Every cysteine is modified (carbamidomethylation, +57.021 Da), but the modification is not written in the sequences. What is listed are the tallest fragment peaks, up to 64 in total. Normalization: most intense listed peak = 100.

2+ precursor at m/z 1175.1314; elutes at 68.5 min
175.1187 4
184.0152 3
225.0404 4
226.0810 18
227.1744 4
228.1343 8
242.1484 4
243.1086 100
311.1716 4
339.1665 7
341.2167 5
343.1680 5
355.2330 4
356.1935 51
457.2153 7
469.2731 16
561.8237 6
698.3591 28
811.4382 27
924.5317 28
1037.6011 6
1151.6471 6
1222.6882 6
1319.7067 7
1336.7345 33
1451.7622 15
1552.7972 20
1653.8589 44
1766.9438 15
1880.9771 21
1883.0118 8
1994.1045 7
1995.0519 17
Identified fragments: 175.1187 y1; 226.0810 b2-NH3; 227.1744 int IL; 228.1343 int LN; 242.1484 int QI; 243.1086 b2; 339.1665 b3-NH3; 341.2167 int ILN; 343.1680 y3-NH3; 355.2330 int QIL; 356.1935 b3; 457.2153 y4; 469.2731 b4; 698.3591 y6; 811.4382 y7; 924.5317 y8; 1037.6011 y9; 1151.6471 y10; 1222.6882 y11; 1319.7067 y12-NH3; 1336.7345 y12; 1451.7622 y13; 1552.7972 y14; 1653.8589 y15; 1766.9438 y16; 1880.9771 y17
Candidate: NQILNLTTDNANILLQID[-18.0106]NAR
Match probability: 85%
Next best: none close
Mods: dehydration on D18; Precursor mass error: +1.5 ppm; Cleavages seen: 16 of 20; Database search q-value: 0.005; Source protein: Keratin, type I cytoskeletal 10 (KRT10, P13645); Observed mass: 2348.248 Da

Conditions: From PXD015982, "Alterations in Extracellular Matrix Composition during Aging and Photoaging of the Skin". The biological source of the sample is Homo sapiens. Recorded for this sample: material: skin, forearm (sun-exposed). Digested with trypsin. Analysis was carried out on LTQ Orbitrap Velos.